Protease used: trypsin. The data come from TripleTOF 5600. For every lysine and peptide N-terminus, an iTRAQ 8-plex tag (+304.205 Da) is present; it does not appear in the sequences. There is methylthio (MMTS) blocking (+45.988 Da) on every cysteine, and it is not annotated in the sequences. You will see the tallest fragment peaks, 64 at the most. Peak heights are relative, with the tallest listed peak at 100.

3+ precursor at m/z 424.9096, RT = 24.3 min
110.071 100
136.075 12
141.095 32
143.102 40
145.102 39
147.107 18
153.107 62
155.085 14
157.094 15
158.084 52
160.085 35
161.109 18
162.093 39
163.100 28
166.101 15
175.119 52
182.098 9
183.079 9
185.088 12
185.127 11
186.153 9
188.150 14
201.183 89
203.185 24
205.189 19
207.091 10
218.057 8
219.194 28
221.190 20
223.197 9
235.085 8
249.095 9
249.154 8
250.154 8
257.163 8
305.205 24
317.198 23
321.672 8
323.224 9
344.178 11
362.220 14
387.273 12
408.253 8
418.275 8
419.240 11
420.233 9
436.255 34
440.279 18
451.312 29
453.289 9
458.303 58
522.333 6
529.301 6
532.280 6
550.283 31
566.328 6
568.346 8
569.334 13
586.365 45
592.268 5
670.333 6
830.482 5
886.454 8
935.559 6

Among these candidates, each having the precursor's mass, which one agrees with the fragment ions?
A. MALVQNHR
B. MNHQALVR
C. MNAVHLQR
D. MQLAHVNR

Result: B, MNHQALVR. Matching b and y ions: 3 for A, 9 for B, 4 for C and 3 for D.

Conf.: 99%
Annotated peaks:
110.071  Imm-H
458.303  y4
175.119  y1
586.365  y5
436.255  b1
362.220  y6++
569.334  y5-NH3
387.273  y3
344.178  b3++
419.240  y7++
257.163  y2-NH3
408.253  a1
886.454  b5
532.280  b2-H2O
670.333  b3-NH3